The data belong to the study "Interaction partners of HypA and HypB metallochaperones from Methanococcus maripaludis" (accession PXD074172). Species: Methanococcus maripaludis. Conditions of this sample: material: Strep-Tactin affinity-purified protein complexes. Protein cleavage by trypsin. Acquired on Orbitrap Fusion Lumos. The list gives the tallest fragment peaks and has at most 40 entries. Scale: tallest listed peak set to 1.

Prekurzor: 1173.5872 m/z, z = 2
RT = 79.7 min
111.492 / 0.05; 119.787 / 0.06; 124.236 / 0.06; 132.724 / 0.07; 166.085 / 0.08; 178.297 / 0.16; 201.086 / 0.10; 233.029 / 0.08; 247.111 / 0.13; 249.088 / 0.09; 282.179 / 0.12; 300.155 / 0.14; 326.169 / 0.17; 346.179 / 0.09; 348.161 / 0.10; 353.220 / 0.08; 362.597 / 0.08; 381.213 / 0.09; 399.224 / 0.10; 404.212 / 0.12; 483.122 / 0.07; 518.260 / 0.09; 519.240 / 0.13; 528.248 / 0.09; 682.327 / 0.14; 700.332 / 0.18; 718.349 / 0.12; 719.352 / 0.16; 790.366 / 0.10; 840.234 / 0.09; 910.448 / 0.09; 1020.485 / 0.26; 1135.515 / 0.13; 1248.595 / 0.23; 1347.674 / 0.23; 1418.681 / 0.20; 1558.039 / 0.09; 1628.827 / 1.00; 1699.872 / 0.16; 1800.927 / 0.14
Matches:
- EAVVM[+15.9949]TAPIAVLDSE[+14.0157]ASLDAADK | highly likely
Mods: oxidation on M5 and methylation on E15
Chemical formula: C100H168N24O38S
Error: -3.1 ppm
Intensity explained: 72%
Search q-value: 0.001
Observed mass: 2345.160 Da
Order not fixed by the main ion series: E1-A2, P8-I9, S14-A16, S17-L18, A20-K23
Annotated peaks: 1628.827 -> y16 | 1020.485 -> y10 | 1347.674 -> y13 | 1248.595 -> y12 | 1418.681 -> y14 | 700.332 -> b7-H2O | 719.352 -> y7 | 1699.872 -> y17 | 300.155 -> b3 | 1800.927 -> y18 | 1135.515 -> y11 | 247.111 -> int(VM[+15.9949]) | 519.240 -> y5 | 404.212 -> y4 | 718.349 -> b7 | 282.179 -> int(API) | 399.224 -> b4 | 201.086 -> b2 | 249.088 -> int(M[+15.9949]T) | 346.179 -> int(VVM[+15.9949]) | 528.248 -> b5-H2O | 381.213 -> b4-H2O | 353.220 -> int(APIA)